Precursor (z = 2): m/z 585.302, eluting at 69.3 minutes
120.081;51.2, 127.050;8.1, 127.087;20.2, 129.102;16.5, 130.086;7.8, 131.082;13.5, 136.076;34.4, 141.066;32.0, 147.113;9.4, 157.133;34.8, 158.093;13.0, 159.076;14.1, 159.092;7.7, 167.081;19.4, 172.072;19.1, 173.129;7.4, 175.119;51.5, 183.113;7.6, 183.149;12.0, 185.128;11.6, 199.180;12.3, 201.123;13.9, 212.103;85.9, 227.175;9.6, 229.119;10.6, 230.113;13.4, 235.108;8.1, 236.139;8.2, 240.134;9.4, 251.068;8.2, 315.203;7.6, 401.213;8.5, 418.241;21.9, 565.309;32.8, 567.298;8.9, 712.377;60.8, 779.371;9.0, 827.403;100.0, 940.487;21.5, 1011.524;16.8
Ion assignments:
mz,ion
175.119,y1 +R
418.241,y4 +SGV
565.309,y5 +F
712.377,y6 +F
827.403,y7 +D
940.487,y8 +I
1011.524,y9 +A
159.076,b2 +GT
230.113,b3 +A
158.093,y1-NH3
401.213,y4-NH3
141.066,b2-H2O
212.103,b3-H2O
131.082,a2
157.133,int(AI-CO)
185.128,int(AI)
201.123,int(ID-CO)
229.119,int(ID)
235.108,int(FS)
120.081,imm. F
Assignment: GTAIDFFSGVR
Est. probability: 0.99
Competing matches: none close
PTMs: none
Molecular formula: C53H80N14O16
Matched intensity: 72%
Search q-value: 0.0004
Source protein: C3H1-type domain-containing protein (PTSG_00175, F2TVQ8)

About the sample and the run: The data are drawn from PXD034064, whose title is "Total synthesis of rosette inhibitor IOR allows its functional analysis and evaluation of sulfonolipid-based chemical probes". Digestion was done with trypsin.